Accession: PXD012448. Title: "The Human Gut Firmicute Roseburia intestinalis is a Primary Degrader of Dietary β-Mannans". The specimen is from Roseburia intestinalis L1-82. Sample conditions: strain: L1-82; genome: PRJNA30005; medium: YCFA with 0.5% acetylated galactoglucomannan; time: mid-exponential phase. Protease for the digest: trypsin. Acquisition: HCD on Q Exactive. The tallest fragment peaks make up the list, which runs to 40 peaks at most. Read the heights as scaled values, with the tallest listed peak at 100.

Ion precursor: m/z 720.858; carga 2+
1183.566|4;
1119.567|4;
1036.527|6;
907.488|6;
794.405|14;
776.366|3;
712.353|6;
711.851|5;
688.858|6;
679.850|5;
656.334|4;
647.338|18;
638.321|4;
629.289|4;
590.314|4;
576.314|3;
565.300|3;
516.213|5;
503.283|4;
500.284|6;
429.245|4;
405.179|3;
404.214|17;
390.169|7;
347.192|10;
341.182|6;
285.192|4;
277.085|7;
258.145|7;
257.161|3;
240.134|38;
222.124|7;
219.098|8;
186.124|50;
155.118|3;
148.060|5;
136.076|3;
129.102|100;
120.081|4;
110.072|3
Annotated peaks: 148.060 is y(1) +E; 219.098 is y(2) +A; 347.192 is y(3) +K; 404.214 is y(4) +G; 503.283 is y(5) +V; 590.314 is y(6) +S; 647.338 is y(7) +G; 794.405 is y(8) +F; 907.488 is y(9) +L; 1036.527 is y(10) +E; 1183.566 is y(11) +M(+15.99); 656.334 is y(12)^2+ +K; 258.145 is b(2) +EK; 405.179 is b(3) +M(+15.99); 1119.567 is y(11)-CH4SO; 240.134 is b(2)-H2O; 341.182 is b(3)-CH4SO; 516.213 is b(4)-H2O; 776.366 is b(6)-H2O; 638.321 is b(12)-H2O^2+; 688.858 is parent-CH4SO^2+; 711.851 is parent-H2O^2+; 186.124 is internal GK; 257.161 is internal GKA; 277.085 is internal M(+15.99)E; 285.192 is internal VGK; 390.169 is internal M(+15.99)EL; 120.081 is imm F; 712.353 is parent-H2O^2+ isotope
Peptide: EKM(+15.99)ELFGSVGKAE, probability 99%
Modifications: oxidation on M3; Elemental formula: C62H101N15O22S; Calculated monoisotopic mass: 1439.6966 Da; Protein's organism: Roseburia intestinalis; Neutral mass: 1439.701 Da; Order not fixed by the main ion series: none